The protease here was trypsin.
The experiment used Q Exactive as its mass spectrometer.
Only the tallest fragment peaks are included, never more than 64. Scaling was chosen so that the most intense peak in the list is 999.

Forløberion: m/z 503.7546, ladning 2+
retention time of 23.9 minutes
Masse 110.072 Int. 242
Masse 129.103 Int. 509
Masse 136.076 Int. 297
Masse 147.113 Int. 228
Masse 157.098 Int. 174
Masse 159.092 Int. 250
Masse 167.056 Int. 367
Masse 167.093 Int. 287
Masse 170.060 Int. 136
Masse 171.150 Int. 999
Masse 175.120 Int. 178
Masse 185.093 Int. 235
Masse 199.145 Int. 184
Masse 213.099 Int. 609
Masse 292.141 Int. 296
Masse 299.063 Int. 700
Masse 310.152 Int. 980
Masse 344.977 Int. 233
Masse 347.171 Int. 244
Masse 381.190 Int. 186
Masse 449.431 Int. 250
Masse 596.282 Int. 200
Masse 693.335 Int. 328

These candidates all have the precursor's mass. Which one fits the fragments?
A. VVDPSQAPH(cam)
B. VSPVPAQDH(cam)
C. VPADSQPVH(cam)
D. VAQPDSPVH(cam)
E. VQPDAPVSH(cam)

Option A.

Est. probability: 90%
Peak labels:
mz,ion
110.072,immonium H
157.098,int(PS-CO)
171.150,a2
185.093,int(PS)
199.145,b2
213.099,y1
292.141,y2-H2O
310.152,y2
347.171,y6++
381.190,y3
596.282,y5
693.335,y6